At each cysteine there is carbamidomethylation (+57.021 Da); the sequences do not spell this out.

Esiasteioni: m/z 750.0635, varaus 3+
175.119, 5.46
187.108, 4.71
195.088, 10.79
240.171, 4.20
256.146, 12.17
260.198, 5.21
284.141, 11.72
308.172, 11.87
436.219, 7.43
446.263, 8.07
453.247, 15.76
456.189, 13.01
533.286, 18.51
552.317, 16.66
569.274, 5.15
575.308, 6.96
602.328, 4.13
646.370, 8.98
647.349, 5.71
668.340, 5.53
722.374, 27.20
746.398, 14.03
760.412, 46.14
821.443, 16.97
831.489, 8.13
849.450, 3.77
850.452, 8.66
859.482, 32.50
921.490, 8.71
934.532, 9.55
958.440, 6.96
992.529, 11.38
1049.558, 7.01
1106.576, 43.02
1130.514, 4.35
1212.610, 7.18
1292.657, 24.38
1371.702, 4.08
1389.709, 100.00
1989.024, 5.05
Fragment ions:
195.088,b2+
256.146,internal PW-CO
260.198,y2+
284.141,internal PW
308.172,b3+
446.263,y4+
453.247,internal PGALN
456.189,internal PWGD
533.286,b6+
552.317,internal PGALNV
569.274,internal PWGDL
575.308,y5+
646.370,b7+
668.340,internal PWGDLV
722.374,y6+
760.412,b8+
821.443,y7+
831.489,a9+
849.450,y15-H2O++
859.482,b9+
934.532,y8+
1049.558,y9+
1106.576,y10+
1292.657,y11+
1371.702,y12-H2O+
1389.709,y12+
Candidate sequences: {"GHIPGALNVPWGDLVFEGELK": "99%"}
Calculated mass: 2247.1688 Da | Precursor error: -0.1 ppm | Matched intensity: 83% | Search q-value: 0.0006 | Measured neutral mass: 2247.169 Da

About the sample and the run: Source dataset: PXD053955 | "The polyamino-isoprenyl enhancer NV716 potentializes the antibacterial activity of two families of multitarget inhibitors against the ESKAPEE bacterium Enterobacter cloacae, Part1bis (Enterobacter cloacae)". Organism: Enterobacter cloacae. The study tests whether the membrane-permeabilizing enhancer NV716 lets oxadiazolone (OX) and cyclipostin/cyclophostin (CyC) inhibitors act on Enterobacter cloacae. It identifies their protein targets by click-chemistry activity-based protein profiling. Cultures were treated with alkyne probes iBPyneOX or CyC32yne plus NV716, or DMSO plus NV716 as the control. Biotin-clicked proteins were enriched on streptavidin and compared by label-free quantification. The sample: strain: ATCC 23355; material: cell lysate; extract: streptavidin enrichment of click-labelled proteins. Protease used: trypsin. Acquisition instrument: Q Exactive Plus. Fragment m/z values are singly charged equivalents where a charge could be assigned, and as recorded otherwise.